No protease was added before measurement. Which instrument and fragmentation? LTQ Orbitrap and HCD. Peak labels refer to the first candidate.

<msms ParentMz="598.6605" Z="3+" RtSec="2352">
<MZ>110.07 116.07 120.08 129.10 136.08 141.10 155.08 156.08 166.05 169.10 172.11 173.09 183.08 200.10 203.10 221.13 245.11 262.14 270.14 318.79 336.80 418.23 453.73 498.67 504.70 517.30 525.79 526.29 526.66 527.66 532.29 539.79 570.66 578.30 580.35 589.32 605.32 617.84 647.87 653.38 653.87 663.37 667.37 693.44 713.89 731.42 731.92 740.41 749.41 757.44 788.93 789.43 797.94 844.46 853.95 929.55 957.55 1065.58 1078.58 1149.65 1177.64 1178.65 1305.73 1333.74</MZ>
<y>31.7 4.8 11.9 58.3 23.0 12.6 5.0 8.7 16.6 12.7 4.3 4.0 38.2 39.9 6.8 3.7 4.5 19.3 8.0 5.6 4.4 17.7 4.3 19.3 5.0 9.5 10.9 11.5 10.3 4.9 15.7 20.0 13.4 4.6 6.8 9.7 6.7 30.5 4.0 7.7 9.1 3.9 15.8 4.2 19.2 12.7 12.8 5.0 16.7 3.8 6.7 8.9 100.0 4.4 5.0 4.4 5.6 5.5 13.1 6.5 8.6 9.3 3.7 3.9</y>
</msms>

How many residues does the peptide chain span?
It contains 17 residues.

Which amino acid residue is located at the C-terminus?
Aspartate (D)

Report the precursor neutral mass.
1792.960 Da, the result of (m/z minus 1.00728) times 3.

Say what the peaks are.
262.14  y2
418.23  y4
517.30  y5
1065.58  y10
1178.65  y11
663.37  y12²⁺
713.89  y13²⁺
749.41  y14²⁺
797.94  y15²⁺
532.29  y15³⁺
200.10  b2
245.11  y2-NH3
788.93  y15-H2O²⁺
789.43  y15-NH3²⁺
183.08  b2-NH3
172.11  a2
141.10  internal PA-CO
155.08  internal AT-H2O
169.10  internal PA
173.09  internal AT
270.14  internal PAT
110.07  Imm-H
120.08  Imm-F

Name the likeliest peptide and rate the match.
AQPATFLARSPHVGVKD (prob. 0.99)